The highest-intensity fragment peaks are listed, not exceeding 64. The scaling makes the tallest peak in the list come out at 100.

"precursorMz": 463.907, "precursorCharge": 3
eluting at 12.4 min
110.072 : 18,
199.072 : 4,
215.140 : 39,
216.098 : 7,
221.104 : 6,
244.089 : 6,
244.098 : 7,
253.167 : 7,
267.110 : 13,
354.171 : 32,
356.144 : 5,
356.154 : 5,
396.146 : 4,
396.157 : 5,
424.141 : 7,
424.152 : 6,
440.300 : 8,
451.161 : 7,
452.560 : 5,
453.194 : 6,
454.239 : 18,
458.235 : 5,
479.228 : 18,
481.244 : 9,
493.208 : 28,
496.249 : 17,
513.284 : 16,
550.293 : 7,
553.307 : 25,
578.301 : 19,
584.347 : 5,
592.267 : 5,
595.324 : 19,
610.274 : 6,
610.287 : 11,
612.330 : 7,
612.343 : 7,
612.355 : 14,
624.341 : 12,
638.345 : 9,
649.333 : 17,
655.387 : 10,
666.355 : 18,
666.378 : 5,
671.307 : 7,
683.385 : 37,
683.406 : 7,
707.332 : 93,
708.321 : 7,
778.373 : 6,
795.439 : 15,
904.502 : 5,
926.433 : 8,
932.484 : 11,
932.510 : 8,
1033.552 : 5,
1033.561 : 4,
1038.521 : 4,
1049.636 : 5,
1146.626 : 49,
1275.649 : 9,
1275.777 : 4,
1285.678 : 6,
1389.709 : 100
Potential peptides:
1. NELRVAPEEHPV: 99%
Modifications: none; Formula: C60H96N18O20; Monoisotopic mass: 1388.7048 Da; Neutral mass: 1388.699 Da
Annotated peaks: 110.072 (H immonium), 215.140 (y2+), 216.098 (a2+), 244.089 (b2+), 267.110 (int(EH)), 354.171 (y6++), 356.144 (int(PEE)), 440.300 (int(LRVA)), 458.235 (precursor-NH3+++), 481.244 (y4+), 493.208 (int(PEEH)), 496.249 (b4-NH3+), 513.284 (b4+), 584.347 (a5+), 592.267 (y5-H2O+), 595.324 (b5-NH3+), 610.287 (y5+), 612.343 (b5+), 638.345 (y11++), 655.387 (a6+), 666.355 (b6-NH3+), 683.385 (b6+), 707.332 (y6+), 778.373 (y7+), 1033.552 (y9+), 1038.521 (b9+), 1146.626 (y10+), 1275.649 (y11+), 1389.709 (precursor+)

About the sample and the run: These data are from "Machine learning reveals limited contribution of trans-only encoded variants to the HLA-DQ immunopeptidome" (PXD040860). The sample was taken from Homo sapiens. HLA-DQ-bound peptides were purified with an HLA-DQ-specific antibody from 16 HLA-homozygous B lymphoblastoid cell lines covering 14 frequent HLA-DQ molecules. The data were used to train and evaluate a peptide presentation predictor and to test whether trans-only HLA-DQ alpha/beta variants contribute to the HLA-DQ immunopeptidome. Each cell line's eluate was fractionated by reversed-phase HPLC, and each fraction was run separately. Take into account that no protease digestion was applied to these peptides. The peptides were measured on TripleTOF 5600.